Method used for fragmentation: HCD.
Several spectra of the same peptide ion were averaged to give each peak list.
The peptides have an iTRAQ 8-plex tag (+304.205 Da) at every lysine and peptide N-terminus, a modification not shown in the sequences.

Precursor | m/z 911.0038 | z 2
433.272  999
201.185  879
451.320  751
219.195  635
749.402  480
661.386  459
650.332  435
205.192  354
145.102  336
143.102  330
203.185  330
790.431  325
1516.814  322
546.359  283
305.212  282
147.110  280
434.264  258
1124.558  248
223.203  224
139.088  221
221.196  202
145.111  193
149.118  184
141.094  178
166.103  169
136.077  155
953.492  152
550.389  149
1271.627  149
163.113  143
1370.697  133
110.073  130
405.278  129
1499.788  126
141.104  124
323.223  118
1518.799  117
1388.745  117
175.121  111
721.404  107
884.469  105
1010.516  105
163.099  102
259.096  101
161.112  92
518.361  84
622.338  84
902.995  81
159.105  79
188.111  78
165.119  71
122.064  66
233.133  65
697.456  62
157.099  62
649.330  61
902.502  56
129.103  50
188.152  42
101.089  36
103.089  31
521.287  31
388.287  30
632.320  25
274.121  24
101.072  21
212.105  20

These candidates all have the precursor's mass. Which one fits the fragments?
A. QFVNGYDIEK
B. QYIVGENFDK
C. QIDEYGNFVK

Best fit: C
Matched fragment ions of the b and y series: 4 for A, 4 for B and 13 for C.

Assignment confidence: high
Annotated peaks:
451.320,y1
550.389,y2
697.456,y3
1388.745,y9
433.272,b1
546.359,b2
661.386,b3
790.431,b4
953.492,b5
1010.516,b6
1124.558,b7
1271.627,b8
1370.697,b9
405.278,a1
518.361,a2
902.502,precursor-17^2
101.072,imm. Q
136.077,imm. Y
305.212,cleaved tag
902.995,precursor-17^2 13C